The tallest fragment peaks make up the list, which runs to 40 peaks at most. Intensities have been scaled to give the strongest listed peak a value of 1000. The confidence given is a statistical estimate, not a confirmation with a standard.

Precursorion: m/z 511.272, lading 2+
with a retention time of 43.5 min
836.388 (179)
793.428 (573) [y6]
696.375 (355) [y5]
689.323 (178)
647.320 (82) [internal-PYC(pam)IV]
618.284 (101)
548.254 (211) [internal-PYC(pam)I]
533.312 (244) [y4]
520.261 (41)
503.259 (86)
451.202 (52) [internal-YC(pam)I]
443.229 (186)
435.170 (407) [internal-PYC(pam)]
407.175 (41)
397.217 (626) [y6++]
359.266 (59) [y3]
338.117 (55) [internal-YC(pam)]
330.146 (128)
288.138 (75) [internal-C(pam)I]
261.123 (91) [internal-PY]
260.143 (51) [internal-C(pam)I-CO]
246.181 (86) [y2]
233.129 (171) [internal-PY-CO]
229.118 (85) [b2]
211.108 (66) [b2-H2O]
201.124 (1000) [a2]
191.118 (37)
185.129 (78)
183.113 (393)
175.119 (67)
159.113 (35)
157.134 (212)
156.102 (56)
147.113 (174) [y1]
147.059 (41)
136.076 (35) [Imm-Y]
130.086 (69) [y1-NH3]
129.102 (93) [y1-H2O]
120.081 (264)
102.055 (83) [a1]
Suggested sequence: EVPYC(pam)IVK
Estimated probability: 0.90
Mods: propionamide on C5
Bond coverage: 6 of 7
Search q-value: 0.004
Species: Plasmodium falciparum
Residues whose order the peaks leave open: E1-V2

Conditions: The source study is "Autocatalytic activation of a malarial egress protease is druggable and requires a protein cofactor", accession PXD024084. Derived from Plasmodium falciparum 3D7. Experimental condition: material: schizonts (in human erythrocytes); extract: anti-HA immunoprecipitate, SDS-PAGE gel band; fraction: gel band H. The peptides result from digestion with trypsin. The instrument in this experiment was Orbitrap Fusion Lumos; ions were fragmented by HCD.